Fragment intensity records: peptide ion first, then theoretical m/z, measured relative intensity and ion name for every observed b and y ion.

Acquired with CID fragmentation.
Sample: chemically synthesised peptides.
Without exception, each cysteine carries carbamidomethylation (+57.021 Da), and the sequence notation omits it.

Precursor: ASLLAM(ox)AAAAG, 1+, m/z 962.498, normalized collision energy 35
578.260   2 [y7], 603.317   2 [b6], 674.354   6 [b7], 691.344   2 [y8], 745.391   17 [b8], 804.428   2 [y9], 816.428   45 [b9], 887.466   100 [b10]

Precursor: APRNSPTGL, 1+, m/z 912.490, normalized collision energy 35
290.171   4 [y3], 325.198   8 [b3], 387.224   11 [y4], 439.241   11 [b4], 474.256   8 [y5], 526.273   13 [b5], 588.299   4 [y6], 623.326   1 [b6], 724.374   3 [b7], 744.400   100 [y7],
781.395   20 [b8], 841.453   7 [y8]

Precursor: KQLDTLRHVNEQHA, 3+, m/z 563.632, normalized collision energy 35
227.114   7 [y2], 355.172   4 [y3], 370.245   1 [b3], 417.696   1 [y7²⁺], 428.256   3 [b7²⁺], 484.215   2 [y4], 485.272   9 [b4], 495.747   2 [y8²⁺], 496.785   3 [b8²⁺], 546.320   15 [b9²⁺],
552.289   22 [y9²⁺], 598.258   5 [y5], 602.813   36 [y10²⁺], 660.326   15 [y11²⁺], 667.862   24 [b11²⁺], 697.326   2 [y6], 716.868   61 [y12²⁺], 731.892   50 [b12²⁺], 780.898   100 [y13²⁺], 800.421   4 [b13²⁺],
834.385   3 [y7], 1334.718   1 [b11]

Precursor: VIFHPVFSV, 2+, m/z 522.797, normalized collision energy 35
205.118   36 [y2], 213.160   24 [b2], 352.187   26 [y3], 360.228   2 [b3], 416.721   1 [y7²⁺], 420.742   5 [b7²⁺], 451.255   2 [y4], 464.258   77 [b8²⁺], 473.263   4 [y8²⁺], 497.287   18 [b4],
548.308   18 [y5], 685.367   7 [y6], 693.408   51 [b6], 832.435   100 [y7], 840.477   85 [b7], 927.509   52 [b8], 945.519   4 [y8]

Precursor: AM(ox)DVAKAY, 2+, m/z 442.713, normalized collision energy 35
182.081   32 [y1], 219.080   29 [b2], 253.118   20 [y2], 316.657   2 [b6²⁺], 334.107   21 [b3], 352.176   9 [b7²⁺], 381.213   14 [y3], 407.194   21 [y7²⁺], 433.175   27 [b4], 452.250   36 [y4],
504.212   15 [b5], 551.319   19 [y5], 632.307   16 [b6], 666.346   100 [y6], 703.344   46 [b7], 813.381   1 [y7]

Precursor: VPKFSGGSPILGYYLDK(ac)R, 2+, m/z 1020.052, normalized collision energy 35
325.223   3 [b3], 345.224   38 [y2], 460.251   6 [y3], 472.292   10 [b4], 559.324   7 [b5], 573.336   6 [y4], 616.345   4 [b6], 640.356   1 [y10²⁺], 652.356   1 [b13²⁺], 673.367   8 [b7],
736.399   20 [y5], 760.399   34 [b8], 847.943   1 [b16²⁺], 857.452   3 [b9], 899.462   13 [y6], 921.991   85 [y16²⁺], 932.996   1 [b17²⁺], 956.484   52 [y7], 970.536   68 [b10], 1069.568   33 [y8],
1083.620   26 [b11], 1140.641   7 [b12], 1182.652   4 [y9], 1279.704   100 [y10], 1303.704   15 [b13], 1366.737   19 [y11], 1423.758   18 [y12], 1466.768   8 [b14], 1480.779   29 [y13], 1567.812   38 [y14],
1579.852   7 [b15], 1694.879   49 [b16], 1714.880   28 [y15], 1842.975   6 [y16], 1864.984   6 [b17]

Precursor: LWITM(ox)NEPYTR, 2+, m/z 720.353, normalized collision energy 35
276.167   4 [y2], 300.171   39 [b2], 413.255   12 [b3], 439.230   3 [y3], 514.302   7 [b4], 536.283   100 [y4], 570.771   28 [y9²⁺], 661.338   9 [b5], 663.811   17 [y10²⁺], 665.325   14 [y5],
775.381   6 [b6], 779.368   26 [y6], 904.423   41 [b7], 926.404   22 [y7], 1001.476   1 [b8], 1027.451   82 [y8], 1140.535   61 [y9], 1164.539   4 [b9], 1265.587   5 [b10]

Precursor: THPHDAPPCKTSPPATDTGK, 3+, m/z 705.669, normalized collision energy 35
239.114   10 [b2], 305.182   2 [y3], 393.703   2 [y8²⁺], 551.791   1 [y11²⁺], 571.264   5 [b10²⁺], 588.253   12 [b5], 621.788   2 [b11²⁺], 659.290   5 [b6], 665.304   8 [b12²⁺], 680.332   2 [y13²⁺],
689.346   7 [y7], 728.859   5 [y14²⁺], 764.377   24 [y15²⁺], 786.399   10 [y8], 821.891   4 [y16²⁺], 873.431   4 [y9], 890.420   3 [y17²⁺], 905.912   5 [b17²⁺], 938.947   100 [y18²⁺], 956.436   1 [b18²⁺],
974.479   5 [y10], 1013.426   2 [b9], 1456.710   1 [y14]

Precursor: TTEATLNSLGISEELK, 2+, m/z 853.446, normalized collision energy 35
260.197   3 [y2], 332.145   1 [b3], 389.239   5 [y3], 403.182   3 [b4], 504.230   4 [b5], 518.282   18 [y4], 605.314   100 [y5], 617.314   12 [b6], 687.877   2 [y13²⁺], 718.398   19 [y6],
731.357   8 [b7], 752.399   12 [y14²⁺], 775.420   96 [y7], 802.923   1 [y15²⁺], 818.389   8 [b8], 888.504   31 [y8], 931.473   16 [b9], 975.536   47 [y9], 988.495   7 [b10], 1089.579   83 [y10],
1101.579   34 [b11], 1188.611   11 [b12], 1202.663   33 [y11], 1303.710   24 [y12], 1317.653   4 [b13], 1374.747   12 [y13], 1446.696   5 [b14], 1503.790   3 [y14], 1559.780   8 [b15]

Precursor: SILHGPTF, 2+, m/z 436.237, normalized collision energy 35
166.086   46 [y1], 201.123   21 [b2], 267.134   8 [y2], 314.207   2 [b3], 336.179   7 [y6²⁺], 353.698   5 [b7²⁺], 364.187   3 [y3], 392.721   4 [y7²⁺], 421.208   10 [y4], 451.266   6 [b4],
508.288   2 [b5], 558.267   7 [y5], 605.341   9 [b6], 671.351   88 [y6], 706.388   100 [b7]

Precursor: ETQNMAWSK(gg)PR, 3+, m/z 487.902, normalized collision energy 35
175.119   3 [y1], 231.098   1 [b2], 257.658   12 [y3²⁺], 272.172   24 [y2], 301.174   45 [y4²⁺], 359.156   2 [b3], 394.214   100 [y5²⁺], 429.733   68 [y6²⁺], 495.253   17 [y7²⁺], 514.310   6 [y3],
552.274   39 [y8²⁺], 595.767   4 [b9²⁺], 601.342   17 [y4], 604.240   3 [b5], 616.304   9 [y9²⁺], 644.293   2 [b10²⁺], 666.828   2 [y10²⁺], 675.277   6 [b6], 787.421   6 [y5], 858.458   1 [y6],
861.356   1 [b7]

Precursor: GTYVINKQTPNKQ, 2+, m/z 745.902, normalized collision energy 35
275.171   5 [y2], 322.140   8 [b3], 389.214   3 [y3], 421.208   15 [b4], 422.238   3 [y7²⁺], 479.259   4 [y8²⁺], 486.267   31 [y4], 503.272   3 [b9²⁺], 534.292   7 [b5], 535.801   2 [y9²⁺],
551.798   2 [b10²⁺], 585.336   19 [y10²⁺], 587.315   13 [y5], 608.820   7 [b11²⁺], 648.335   7 [b6], 666.867   14 [y11²⁺], 672.867   100 [b12²⁺], 715.373   12 [y6], 717.391   8 [y12²⁺], 776.430   5 [b7],
843.468   23 [y7], 904.489   14 [b8], 957.511   34 [y8], 1005.536   46 [b9], 1070.595   30 [y9], 1102.589   2 [b10], 1169.664   6 [y10], 1216.632   13 [b11], 1344.727   28 [b12]

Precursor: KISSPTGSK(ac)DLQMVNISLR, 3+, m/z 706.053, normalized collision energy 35
242.186   3 [b2], 288.203   18 [y2], 301.685   2 [y5²⁺], 329.218   9 [b3], 336.190   4 [b7²⁺], 351.219   1 [y6²⁺], 375.235   75 [y3], 416.250   21 [b4], 464.759   9 [b9²⁺], 480.768   14 [y8²⁺],
488.319   30 [y4], 513.303   7 [b5], 522.272   14 [b10²⁺], 537.310   15 [y9²⁺], 578.814   29 [b11²⁺], 594.824   2 [y10²⁺], 602.362   94 [y5], 614.351   5 [b6], 642.843   75 [b12²⁺], 671.372   32 [b7],
679.877   14 [y11²⁺], 701.430   64 [y6], 723.393   15 [y12²⁺], 751.903   5 [y13²⁺], 758.404   61 [b8], 802.427   3 [y14²⁺], 814.919   27 [b15²⁺], 832.471   100 [y7], 850.954   28 [y15²⁺], 871.461   99 [b16²⁺],
894.470   13 [y16²⁺], 914.977   42 [b17²⁺], 928.510   10 [b9], 937.986   7 [y17²⁺], 960.530   70 [y8], 971.519   8 [b18²⁺], 994.528   3 [y18²⁺], 1043.537   25 [b10], 1073.614   5 [y9], 1156.621   20 [b11],
1188.641   5 [y10], 1284.679   10 [b12], 1415.720   2 [b13]

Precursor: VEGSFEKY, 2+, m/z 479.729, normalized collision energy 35
182.081   8 [y1], 229.118   36 [b2], 286.140   3 [b3], 310.176   6 [y2], 373.172   3 [b4], 389.193   4 [b7²⁺], 430.195   1 [y7²⁺], 439.219   6 [y3], 520.240   1 [b5], 586.287   8 [y4],
649.283   4 [b6], 673.319   4 [y5], 730.341   100 [y6], 777.378   11 [b7], 859.383   9 [y7]